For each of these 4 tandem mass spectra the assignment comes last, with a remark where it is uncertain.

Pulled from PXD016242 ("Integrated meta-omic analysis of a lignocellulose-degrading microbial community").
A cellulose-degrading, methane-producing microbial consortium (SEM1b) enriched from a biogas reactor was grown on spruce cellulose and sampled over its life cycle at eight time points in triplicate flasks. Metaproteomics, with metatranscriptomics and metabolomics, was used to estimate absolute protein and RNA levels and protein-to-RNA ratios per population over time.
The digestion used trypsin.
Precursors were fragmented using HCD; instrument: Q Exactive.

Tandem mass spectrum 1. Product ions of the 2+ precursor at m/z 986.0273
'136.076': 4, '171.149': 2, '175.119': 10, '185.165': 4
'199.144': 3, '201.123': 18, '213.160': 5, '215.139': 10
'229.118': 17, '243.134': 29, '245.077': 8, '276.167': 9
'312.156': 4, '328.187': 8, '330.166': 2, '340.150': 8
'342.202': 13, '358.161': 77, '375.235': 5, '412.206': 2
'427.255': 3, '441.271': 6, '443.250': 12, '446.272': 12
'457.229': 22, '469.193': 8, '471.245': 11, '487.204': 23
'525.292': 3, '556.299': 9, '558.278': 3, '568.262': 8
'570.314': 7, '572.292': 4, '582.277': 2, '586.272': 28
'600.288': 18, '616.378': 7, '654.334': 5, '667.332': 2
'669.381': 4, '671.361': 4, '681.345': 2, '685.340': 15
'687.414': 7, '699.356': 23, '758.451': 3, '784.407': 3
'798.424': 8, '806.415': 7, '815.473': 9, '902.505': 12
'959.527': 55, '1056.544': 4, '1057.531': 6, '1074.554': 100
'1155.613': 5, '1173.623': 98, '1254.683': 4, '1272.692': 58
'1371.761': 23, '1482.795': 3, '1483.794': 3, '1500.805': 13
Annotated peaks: y1 +R 175.119, y2 +T 276.167, y3 +V 375.235, y4 +A 446.272, y6 +GI 616.378, y7 +A 687.414, y8 +A 758.451, y9 +G 815.473, y10 +S 902.505, y11 +G 959.527, y12 +N(deam) 1074.554, y13 +V 1173.623, y14 +V 1272.692, y15 +V 1371.761, y16 +E 1500.805, b2 +IE 243.134, b3 +D 358.161, b4 +I 471.245, b5 +E 600.288, b6 +V 699.356, b7 +V 798.424, y12-H2O 1056.544, y12-NH3 1057.531, y13-H2O 1155.613, y14-H2O 1254.683, y16-H2O 1482.795, b3-H2O 340.150, b5-H2O 582.277, b6-H2O 681.345, a2 215.139, a3 330.166, a4 443.250, a5 572.292, a6 671.361, int. VV-CO 171.149, int. VV 199.144, int. VT 201.123, int. DI 229.118, int. ED 245.077, int. EVV 328.187, int. IEV 342.202, int. EVVV 427.255, int. IEVV 441.271, int. DIEV 457.229, int. EDIE 487.204, y16-H2O isotope 1483.794
Possible sequences:
#1 IEDIEVVVN(deam)GSGAAGIAVTR (0.99)
Mods: deamidation on N9; Theoretical neutral mass: 1970.0320 Da; Explained intensity: 87%; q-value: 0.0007

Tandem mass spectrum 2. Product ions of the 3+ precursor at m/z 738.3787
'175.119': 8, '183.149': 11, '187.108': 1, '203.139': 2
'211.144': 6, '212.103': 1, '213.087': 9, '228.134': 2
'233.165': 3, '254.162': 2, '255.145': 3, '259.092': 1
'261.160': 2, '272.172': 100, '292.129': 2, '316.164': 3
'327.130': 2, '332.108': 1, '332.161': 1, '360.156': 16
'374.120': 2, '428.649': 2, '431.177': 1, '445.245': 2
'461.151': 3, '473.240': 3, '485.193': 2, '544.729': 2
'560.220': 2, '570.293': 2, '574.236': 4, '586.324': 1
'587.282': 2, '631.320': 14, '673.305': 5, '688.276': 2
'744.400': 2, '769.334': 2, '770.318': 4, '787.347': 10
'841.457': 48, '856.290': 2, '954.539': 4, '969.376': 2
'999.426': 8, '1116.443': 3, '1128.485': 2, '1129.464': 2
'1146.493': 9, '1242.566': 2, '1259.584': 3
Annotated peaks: y1 +R 175.119, y2 +P 272.172, y5 +PFD 631.320, y5^2+ 316.164, y6 +L 744.400, y7 +P 841.457, y8 +L 954.539, b2 +VS 187.108, b4 +DE 431.177, b5 +E 560.220, b6 +L 673.305, b7 +N 787.347, b9 +PD 999.426, b10 +F 1146.493, b11 +I 1259.584, y2-H2O 254.162, y2-NH3 255.145, b7-H2O 769.334, b7-NH3 770.318, b10-H2O 1128.485, b10-NH3 1129.464, int. LP-CO 183.149, int. LP 211.144, int. NP 212.103, int. PD 213.087, int. LN 228.134, int. FI-CO 233.165, int. EE 259.092, int. FI 261.160, int. NPD 327.130, int. SDE 332.108, int. PDF 360.156, int. DEE 374.120, int. SDEE 461.151, int. PDFI 473.240, int. PLPFD 570.293, int. PDFIL 586.324
Possible sequences:
#1 VSDEELNPDFILPLPFDPR (0.99)
Mods: none; Theoretical neutral mass: 2212.1052 Da; Explained intensity: 91%; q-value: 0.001; Peptide ends: one end was not made by the enzyme

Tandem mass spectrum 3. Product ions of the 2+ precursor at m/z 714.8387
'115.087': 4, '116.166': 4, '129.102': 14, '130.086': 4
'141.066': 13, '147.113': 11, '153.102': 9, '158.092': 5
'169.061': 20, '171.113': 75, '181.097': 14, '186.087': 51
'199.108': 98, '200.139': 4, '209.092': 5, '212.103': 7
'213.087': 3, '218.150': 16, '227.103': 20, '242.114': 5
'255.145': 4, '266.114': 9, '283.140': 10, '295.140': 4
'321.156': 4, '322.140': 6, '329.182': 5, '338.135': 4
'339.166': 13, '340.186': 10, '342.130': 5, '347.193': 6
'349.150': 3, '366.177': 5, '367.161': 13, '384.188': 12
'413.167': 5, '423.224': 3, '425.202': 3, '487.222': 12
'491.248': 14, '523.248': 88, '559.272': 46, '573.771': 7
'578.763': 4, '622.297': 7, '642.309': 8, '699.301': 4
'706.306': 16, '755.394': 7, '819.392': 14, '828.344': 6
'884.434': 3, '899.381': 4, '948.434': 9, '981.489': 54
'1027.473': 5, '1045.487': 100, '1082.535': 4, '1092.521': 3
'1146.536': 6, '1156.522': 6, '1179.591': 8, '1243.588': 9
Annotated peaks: y1 +K 147.113, y2 +A 218.150, y3 +E 347.193, y5 +PD 559.272, y6 +M(ox) 706.306, y7 +I 819.392, y8 +E 948.434, y9 +P 1045.487, y9^2+ 523.248, y10 +T 1146.536, y10^2+ 573.771, y11 +P 1243.588, y11^2+ 622.297, b2 +AN 186.087, b3 +P 283.140, b4 +T 384.188, y1-H2O 129.102, y1-NH3 130.086, y2-H2O 200.139, y3-H2O 329.182, y6-CH4SO 642.309, y7-CH4SO 755.394, y8-CH4SO 884.434, y9-CH4SO 981.489, y9-H2O 1027.473, y9-CH4SO^2+ 491.248, y10-CH4SO 1082.535, y11-CH4SO 1179.591, b2-NH3 169.061, b3-NH3 266.114, b4-H2O 366.177, b4-NH3 367.161, a2 158.092, a3 255.145, int. PT-CO 171.113, int. PT-H2O 181.097, int. PT 199.108, int. PE-H2O 209.092, int. NP 212.103, int. PD 213.087, int. PE 227.103, int. PEI 340.186, int. PDE 342.130, int. PDEA 413.167, int. PTPE 425.202, int. PEIM(ox) 487.222, int. PEIM(ox)PD 699.301
Possible sequences:
#1 ANPTPEIM(ox)PDEAK (0.99)
Mods: oxidation on M8; Theoretical neutral mass: 1427.6602 Da; Explained intensity: 90%; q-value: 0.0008; Peptide ends: one end was not made by the enzyme

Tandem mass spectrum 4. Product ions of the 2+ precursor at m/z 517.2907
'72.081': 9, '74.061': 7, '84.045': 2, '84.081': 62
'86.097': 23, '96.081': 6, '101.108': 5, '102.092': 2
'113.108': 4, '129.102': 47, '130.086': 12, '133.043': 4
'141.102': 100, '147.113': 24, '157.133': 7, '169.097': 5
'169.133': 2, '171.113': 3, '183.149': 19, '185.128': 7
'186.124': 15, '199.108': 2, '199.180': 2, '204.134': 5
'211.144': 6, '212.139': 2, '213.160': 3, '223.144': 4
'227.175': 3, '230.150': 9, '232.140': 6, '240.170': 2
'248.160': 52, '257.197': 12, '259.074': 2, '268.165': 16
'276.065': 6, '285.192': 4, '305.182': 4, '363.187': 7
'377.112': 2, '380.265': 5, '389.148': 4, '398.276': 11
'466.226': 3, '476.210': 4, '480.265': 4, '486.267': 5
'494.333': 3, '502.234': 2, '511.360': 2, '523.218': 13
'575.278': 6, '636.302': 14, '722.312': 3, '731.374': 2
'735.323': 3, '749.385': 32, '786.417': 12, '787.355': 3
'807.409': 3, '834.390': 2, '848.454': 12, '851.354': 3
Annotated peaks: y1 +K 147.113, y2 +T 248.160, y3 +D 363.187, y4 +C(cam) 523.218, y5 +L 636.302, y6 +I 749.385, y7 +V 848.454, b1 +(cam)-K 186.124, b2 +V 285.192, b3 +I 398.276, b4 +L 511.360, b6 +C(cam)D 786.417, y1-H2O 129.102, y1-NH3 130.086, y2-H2O 230.150, y6-H2O 731.374, b2-NH3 268.165, b3-H2O 380.265, b4-NH3 494.333, a2 257.197, int. IL-CO 199.180, int. VI 213.160, int. IL 227.175, int. C(cam)D 276.065, int. C(cam)DT 377.112, int. LC(cam)D 389.148, int. ILC(cam)D 502.234, immonium V 72.081, immonium T 74.061, immonium K-NH3 84.081, immonium L/I 86.097, immonium K 101.108, immonium C(cam) 133.043
Possible sequences:
#1 (cam)-KVILC(cam)DTK (0.60)
#2 K(cam)VILC(cam)DTK (0.30)
Too few site-determining ions to place the modification firmly.